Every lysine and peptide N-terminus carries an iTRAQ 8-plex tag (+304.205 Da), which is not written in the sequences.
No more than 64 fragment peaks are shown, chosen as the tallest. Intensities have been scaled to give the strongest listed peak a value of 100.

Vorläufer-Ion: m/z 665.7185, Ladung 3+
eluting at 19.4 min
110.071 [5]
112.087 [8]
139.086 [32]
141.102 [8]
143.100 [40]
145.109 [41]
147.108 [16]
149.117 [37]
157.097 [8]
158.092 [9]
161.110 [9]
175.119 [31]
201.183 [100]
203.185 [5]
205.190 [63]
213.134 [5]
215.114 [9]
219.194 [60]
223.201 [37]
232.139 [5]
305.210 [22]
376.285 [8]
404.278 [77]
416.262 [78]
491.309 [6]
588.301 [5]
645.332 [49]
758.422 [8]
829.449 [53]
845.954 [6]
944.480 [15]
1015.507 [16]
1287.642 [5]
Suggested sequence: VSGKADAIGGDALGR
Probability correct: 0.99
Mods: only the fixed ones
Calculated mass: 1994.1370 Da
Precursor error: -1.7 ppm
Taxon: Acanthochromis polyacanthus
Peak labels:
112.087 → immonium R-NH3
158.092 → y1-NH3
175.119 → y1
215.114 → y2-NH3
232.139 → y2
305.210 → tag ion
376.285 → a1
404.278 → b1
416.262 → y4
491.309 → b2
588.301 → y6
645.332 → y7
758.422 → y8
829.449 → y9
944.480 → y10
1015.507 → y11

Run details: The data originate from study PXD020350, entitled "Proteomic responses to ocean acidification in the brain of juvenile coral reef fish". This one is from Acanthochromis polyacanthus. Digestion protease: trypsin. Spectra from Q Exactive HF.